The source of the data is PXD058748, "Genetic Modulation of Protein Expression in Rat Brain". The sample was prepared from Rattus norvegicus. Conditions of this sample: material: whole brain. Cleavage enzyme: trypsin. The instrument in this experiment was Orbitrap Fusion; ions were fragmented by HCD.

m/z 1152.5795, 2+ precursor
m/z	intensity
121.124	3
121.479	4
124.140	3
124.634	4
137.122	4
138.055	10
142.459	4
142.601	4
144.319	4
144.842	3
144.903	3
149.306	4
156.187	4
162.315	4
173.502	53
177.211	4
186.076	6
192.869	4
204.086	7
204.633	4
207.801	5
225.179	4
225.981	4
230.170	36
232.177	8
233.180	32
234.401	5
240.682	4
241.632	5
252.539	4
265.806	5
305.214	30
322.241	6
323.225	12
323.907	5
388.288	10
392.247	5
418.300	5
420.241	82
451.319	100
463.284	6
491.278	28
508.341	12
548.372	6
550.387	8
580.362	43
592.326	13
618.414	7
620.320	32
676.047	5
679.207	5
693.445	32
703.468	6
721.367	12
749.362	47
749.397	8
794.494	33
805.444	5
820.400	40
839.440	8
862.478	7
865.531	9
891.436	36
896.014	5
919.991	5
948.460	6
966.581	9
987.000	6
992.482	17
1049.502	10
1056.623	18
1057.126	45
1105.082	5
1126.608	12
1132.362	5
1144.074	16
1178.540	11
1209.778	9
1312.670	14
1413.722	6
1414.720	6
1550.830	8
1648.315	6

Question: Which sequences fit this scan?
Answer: (tmtpro)-DAEEAATGEC(cam)TATLEK(tmtpro) 0.99

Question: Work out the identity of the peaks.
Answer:
  451.319 y1
  420.241 b1
  749.362 b4
  580.362 y2
  820.400 b5
  891.436 b6
  794.494 y4
  693.445 y3
  620.320 b3
  305.214 intact tag
  491.278 b2
  992.482 b7
  1144.074 precursor-NH3^2+
  1312.670 y9
  592.326 a3
  721.367 a4
  1126.608 y7
  1178.540 b9
  1049.502 b8
  966.581 y6
  865.531 y5
  1414.720 y10 iso1
  1413.722 y10
  463.284 a2
  392.247 a1

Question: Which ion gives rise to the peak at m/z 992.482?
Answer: The ion b7 gives the peak at m/z 992.482; it corresponds to the first 7 residues (DAEEAAT), charge 1+.

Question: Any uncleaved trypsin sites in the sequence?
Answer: No missed cleavages.

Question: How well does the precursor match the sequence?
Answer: The m/z calculates to 1152.5797, so the error is -0.2 ppm.

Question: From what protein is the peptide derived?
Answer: Kininogen-1 (Kng1, P08934), residues 98 to 113; number of other genes with the same peptide: 2.